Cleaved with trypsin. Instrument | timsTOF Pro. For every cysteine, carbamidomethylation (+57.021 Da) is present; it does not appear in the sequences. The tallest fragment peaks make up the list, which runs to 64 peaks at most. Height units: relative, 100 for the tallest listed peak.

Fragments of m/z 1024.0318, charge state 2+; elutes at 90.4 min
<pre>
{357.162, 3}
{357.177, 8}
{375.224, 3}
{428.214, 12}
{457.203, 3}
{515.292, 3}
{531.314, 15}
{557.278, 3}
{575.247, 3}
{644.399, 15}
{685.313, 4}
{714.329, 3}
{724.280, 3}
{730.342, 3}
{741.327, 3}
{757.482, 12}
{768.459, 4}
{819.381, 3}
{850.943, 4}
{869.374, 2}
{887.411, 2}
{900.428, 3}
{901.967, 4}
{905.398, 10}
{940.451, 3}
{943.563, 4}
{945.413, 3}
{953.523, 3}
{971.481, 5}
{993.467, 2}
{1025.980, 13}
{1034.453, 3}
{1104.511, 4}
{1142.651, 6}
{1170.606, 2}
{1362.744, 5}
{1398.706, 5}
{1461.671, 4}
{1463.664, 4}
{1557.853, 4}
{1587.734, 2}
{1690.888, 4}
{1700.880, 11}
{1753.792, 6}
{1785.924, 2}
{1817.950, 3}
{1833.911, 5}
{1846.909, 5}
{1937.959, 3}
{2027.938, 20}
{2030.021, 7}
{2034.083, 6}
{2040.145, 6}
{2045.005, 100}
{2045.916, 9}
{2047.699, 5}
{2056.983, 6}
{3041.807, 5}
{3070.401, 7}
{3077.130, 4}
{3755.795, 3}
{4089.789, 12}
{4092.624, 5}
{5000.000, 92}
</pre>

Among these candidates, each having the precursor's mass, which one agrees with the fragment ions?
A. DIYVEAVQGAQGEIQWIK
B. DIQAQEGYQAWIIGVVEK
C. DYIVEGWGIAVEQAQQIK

Final answer: B, DIQAQEGYQAWIIGVVEK. How many b and y ions match? 0 for A, 13 for B and 0 for C.

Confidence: very strong, 99%
Annotation: 531.314 is y5, 644.399 is y6, 428.214 is b4, 757.482 is y7, 905.398 is b8, 357.177 is b3, 1142.651 is y10, 1362.744 is y12, 685.313 is b6, 1104.511 is b10, 1690.888 is y15, 943.563 is y8, 375.224 is y3